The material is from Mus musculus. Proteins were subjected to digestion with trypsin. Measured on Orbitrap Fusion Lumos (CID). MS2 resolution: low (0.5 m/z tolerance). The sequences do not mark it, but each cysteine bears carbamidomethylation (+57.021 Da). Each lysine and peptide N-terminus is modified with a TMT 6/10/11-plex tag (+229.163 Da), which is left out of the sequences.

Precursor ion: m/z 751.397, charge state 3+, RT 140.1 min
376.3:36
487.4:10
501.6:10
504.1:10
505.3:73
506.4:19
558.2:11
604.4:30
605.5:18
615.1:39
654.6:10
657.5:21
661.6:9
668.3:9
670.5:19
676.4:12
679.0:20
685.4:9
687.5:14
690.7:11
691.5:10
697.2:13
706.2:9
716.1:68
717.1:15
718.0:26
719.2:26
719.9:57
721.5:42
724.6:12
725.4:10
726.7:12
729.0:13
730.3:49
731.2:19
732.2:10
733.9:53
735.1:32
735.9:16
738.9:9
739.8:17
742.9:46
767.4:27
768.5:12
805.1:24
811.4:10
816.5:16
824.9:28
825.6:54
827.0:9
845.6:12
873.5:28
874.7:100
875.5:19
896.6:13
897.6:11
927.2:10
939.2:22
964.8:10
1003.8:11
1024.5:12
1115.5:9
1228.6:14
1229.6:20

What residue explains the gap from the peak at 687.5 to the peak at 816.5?
Taking the difference yields 129.0, in agreement with glutamate (E), residue mass 129.0.

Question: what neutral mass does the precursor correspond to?
Evaluating 3 × (m/z − 1.00728) gives 2251.169 Da.

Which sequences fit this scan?
* QLSEENANLQEYVEK [0.99]

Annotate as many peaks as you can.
{"376.3": "y1", "505.3": "y2", "604.4": "y3", "767.4": "y4", "896.6": "y5", "1024.5": "y6", "687.5": "b4", "816.5": "b5", "501.6": "b7++", "1115.5": "b8", "1228.6": "b9", "615.1": "b9++", "679.0": "b10++", "824.9": "b12++", "874.7": "b13++", "487.4": "y2-H2O", "558.2": "b3 or b8++", "939.2": "b14++ or y14-H2O++", "506.4": "y2 isotope", "768.5": "y4 isotope"}

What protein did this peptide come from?
Microtubule-associated tumor suppressor candidate 2 homolog (Mtus2, Q3UHD3), residues 1284 to 1298.

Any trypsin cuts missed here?
None.

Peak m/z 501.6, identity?
Identity of m/z 501.6: b7++ - the first 7 residues (QLSEENA), charge 2+.